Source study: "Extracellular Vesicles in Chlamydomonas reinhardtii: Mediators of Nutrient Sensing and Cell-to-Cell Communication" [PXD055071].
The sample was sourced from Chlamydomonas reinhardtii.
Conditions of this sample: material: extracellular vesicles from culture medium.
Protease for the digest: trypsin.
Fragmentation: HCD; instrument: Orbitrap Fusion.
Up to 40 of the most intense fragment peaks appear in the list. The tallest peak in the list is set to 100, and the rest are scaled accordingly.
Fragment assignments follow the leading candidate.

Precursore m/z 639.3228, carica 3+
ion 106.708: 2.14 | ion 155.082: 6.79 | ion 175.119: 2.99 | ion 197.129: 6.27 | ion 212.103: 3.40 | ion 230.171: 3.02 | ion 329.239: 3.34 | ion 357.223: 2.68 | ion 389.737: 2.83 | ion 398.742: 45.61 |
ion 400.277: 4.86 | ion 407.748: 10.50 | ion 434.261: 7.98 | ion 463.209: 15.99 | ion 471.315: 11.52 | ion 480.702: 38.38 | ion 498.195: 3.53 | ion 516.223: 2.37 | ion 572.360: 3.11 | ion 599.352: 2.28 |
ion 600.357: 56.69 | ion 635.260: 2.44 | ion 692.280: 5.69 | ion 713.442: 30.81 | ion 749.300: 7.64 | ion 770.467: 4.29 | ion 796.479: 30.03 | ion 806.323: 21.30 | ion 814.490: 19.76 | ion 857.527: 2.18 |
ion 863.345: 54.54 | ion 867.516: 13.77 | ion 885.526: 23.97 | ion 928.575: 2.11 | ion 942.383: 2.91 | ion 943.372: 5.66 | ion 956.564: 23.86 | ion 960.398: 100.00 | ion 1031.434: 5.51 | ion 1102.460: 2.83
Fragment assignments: 175.119: y1 +R, 463.209: y3 +QC[+57.0215], 635.260: y5 +GD, 692.280: y6 +G, 749.300: y7 +G, 806.323: y8 +G, 863.345: y9 +G, 960.398: y10 +P, 480.702: y10²⁺, 1031.434: y11 +A, 516.223: y11²⁺, 329.239: b1 +[+229.1629]-V, 400.277: b2 +A, 471.315: b3 +A, 600.357: b4 +E, 713.442: b5 +L, 814.490: b6 +T, 885.526: b7 +A, 956.564: b8 +A, 942.383: y10-H2O, 943.372: y10-NH3, 796.479: b6-H2O, 867.516: b7-H2O, 572.360: a4, 857.527: a7, 928.575: a8, 155.082: int(PG), 212.103: int(PGG), 230.171: tag ion
Match: [+229.1629]-VAAELTAAPGGGGGDQC[+57.0215]R
ID confidence: near certain, 99%
Formula: C75[13C]4H131N24[15N]O28S | Share of listed intensity explained: 85% | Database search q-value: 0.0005 | From protein: AAA+ ATPase domain-containing protein (CHLRE_17g747247v5, A0A2K3CS49) | Location: 588-605 | Protein's organism: Chlamydomonas reinhardtii | Order taken from the database: G14-D15, Q16-C17